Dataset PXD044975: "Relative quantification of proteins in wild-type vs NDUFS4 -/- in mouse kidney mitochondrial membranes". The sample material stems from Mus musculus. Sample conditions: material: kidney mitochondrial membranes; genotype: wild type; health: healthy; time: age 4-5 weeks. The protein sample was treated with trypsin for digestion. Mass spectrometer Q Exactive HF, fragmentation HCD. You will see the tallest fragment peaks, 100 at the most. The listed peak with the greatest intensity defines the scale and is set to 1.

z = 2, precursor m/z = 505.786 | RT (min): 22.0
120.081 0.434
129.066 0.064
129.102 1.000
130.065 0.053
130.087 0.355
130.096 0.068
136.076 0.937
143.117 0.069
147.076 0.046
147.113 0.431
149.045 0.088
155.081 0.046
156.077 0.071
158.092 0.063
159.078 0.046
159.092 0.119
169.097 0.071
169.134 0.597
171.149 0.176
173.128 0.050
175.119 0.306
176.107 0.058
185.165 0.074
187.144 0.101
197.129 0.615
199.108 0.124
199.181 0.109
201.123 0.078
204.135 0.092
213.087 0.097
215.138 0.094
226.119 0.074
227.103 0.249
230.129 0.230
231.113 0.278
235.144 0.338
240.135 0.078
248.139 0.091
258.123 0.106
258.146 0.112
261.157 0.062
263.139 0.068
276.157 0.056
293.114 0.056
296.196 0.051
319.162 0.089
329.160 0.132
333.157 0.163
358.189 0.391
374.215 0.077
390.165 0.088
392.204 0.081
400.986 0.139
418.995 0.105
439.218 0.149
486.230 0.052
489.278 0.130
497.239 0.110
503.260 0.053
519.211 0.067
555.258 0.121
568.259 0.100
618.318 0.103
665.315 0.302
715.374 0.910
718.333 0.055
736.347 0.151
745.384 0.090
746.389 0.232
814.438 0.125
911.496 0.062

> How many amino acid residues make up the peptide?
9 residues.

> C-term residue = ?
Arginine [R].

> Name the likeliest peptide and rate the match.
VPVPEVQSR
Estimated confidence: 99%
Other candidates: nothing close

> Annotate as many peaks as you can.
y1-NH3 (158.092) | a2 (169.134) | y1 (175.119) | b2 (197.129) | b3 (296.196) | y6^2 (358.189) | y4 (489.278) | y5 (618.318) | y6 (715.374) | y7 (814.438) | y8 (911.496)

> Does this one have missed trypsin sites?
It has none.